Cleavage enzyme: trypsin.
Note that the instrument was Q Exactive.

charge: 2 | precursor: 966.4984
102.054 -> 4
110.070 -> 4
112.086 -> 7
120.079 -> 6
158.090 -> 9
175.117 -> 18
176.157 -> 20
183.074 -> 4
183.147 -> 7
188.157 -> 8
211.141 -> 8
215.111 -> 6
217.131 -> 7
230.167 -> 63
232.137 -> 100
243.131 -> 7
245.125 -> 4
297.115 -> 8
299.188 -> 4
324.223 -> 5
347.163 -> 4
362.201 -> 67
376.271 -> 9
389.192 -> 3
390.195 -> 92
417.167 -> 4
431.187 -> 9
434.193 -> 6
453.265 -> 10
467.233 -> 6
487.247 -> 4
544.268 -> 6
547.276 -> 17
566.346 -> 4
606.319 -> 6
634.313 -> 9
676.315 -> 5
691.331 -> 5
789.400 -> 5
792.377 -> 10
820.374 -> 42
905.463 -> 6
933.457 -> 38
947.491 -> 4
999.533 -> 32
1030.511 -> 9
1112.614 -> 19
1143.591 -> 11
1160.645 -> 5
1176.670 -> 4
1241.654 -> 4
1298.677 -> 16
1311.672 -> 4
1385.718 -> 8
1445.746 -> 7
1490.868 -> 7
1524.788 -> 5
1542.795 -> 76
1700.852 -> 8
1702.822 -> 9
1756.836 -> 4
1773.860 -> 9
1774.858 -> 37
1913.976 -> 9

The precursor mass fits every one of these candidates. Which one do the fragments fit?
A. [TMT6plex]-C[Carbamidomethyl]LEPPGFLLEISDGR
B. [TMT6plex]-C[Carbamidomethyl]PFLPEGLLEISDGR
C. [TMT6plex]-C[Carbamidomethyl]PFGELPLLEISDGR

(C)
Match counts for b and y ions: 13 for A, 17 for B and 23 for C.

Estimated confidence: 90%
Fragment assignments: 102.054 immonium E, 112.086 immonium R-NH3, 120.079 immonium F, 158.090 y1-NH3, 175.117 y1, 183.147 internal-LP-CO, 211.141 internal-LP, 215.111 y2-NH3, 217.131 internal-PF-CO, 230.167 tag ion, 232.137 y2, 243.131 internal-EL, 245.125 internal-PF, 324.223 internal-LPL, 347.163 y3, 362.201 a1, 390.195 b1, 417.167 y4-NH3, 431.187 internal-PFGE, 434.193 y4, 453.265 internal-ELPL, 487.247 b2, 544.268 internal-PFGEL, 547.276 y5, 566.346 internal-PLLEI, 606.319 a3, 634.313 b3, 676.315 y6, 691.331 b4, 789.400 y7, 792.377 a5, 820.374 b5, 905.463 a6, 933.457 b6, 999.533 y9, 1030.511 b7, 1112.614 y10, 1143.591 b8, 1241.654 y11, 1298.677 y12, 1385.718 b10, 1445.746 y13, 1524.788 y14-H2O, 1542.795 y14, 1700.852 b13